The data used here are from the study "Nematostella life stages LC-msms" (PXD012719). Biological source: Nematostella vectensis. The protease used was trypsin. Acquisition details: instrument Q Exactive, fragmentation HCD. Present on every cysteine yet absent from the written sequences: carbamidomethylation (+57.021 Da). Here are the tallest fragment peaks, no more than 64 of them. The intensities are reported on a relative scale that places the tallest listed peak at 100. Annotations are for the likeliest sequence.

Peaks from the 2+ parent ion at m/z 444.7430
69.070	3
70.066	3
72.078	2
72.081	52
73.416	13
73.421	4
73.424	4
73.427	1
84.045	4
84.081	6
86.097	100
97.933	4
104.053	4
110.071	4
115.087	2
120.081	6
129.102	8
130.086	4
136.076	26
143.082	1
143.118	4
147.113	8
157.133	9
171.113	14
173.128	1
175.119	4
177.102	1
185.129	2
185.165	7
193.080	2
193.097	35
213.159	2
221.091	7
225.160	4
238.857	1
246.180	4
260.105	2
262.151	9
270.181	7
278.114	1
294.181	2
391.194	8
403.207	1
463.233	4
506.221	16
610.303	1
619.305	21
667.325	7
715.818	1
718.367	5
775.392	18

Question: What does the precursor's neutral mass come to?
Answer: 887.471 Da, which is the difference m/z − 1.00728 multiplied by 2.

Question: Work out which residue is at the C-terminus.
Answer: The residue is arginine (R).

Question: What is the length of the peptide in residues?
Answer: Number of residues: 8.

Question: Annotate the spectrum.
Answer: 175.119 = y1, 262.151 = y2, 391.194 = y3, 506.221 = y4, 619.305 = y5, 718.367 = y6, 775.392 = y7, 171.113 = b2, 270.181 = b3, 143.118 = a2, 185.165 = int(VL-CO), 213.159 = int(VL), 72.081 = V immonium, 84.045 = E-H2O immonium, 86.097 = L/I immonium

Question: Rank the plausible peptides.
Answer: IGVLDESR (prob. 99%)
Probably mixed in: GYGFGCVK (2+, m/z 444.21): 147.113 = y1, 221.091 = b2, 246.180 = y2, 278.114 = b3, 463.233 = y4, 610.303 = y5, 667.325 = y6